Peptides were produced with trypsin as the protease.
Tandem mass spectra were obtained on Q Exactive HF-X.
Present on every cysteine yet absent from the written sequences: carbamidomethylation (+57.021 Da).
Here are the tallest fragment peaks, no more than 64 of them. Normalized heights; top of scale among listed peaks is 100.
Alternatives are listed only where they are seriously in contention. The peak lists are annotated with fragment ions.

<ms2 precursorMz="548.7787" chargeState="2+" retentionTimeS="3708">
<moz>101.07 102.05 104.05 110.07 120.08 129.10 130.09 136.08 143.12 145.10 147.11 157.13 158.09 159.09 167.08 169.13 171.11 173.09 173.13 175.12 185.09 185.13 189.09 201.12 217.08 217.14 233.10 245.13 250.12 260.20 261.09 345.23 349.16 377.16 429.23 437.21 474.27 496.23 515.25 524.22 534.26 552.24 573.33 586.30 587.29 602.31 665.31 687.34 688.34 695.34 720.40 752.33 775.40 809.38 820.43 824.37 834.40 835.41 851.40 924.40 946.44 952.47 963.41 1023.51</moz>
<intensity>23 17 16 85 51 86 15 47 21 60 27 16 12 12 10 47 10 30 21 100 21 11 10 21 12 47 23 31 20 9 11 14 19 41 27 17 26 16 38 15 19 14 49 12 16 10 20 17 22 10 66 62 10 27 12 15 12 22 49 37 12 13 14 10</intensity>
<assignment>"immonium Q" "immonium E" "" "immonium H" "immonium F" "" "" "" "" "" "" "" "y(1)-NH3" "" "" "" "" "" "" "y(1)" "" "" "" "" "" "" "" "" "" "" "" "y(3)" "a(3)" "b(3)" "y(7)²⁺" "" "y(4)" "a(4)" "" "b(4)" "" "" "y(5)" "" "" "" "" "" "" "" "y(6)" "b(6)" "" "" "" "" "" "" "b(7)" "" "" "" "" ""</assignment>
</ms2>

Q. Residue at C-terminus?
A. Arginine, R.

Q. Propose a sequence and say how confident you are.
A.
1. [Gln->pyro-Glu]-QQHFVEVAR, secure, 99%

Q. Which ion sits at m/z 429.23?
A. The signal at m/z 429.23 is annotated y(7)²⁺: the last 7 residues (HFVEVAR), charge 2+.

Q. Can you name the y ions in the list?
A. y1, y3, y4, y5, y6 and y7.

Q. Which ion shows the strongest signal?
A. Assignment for m/z 175.12: y(1), i.e. the last residue (R), charge 1+.

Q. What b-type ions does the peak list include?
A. b3, b4, b6 and b7.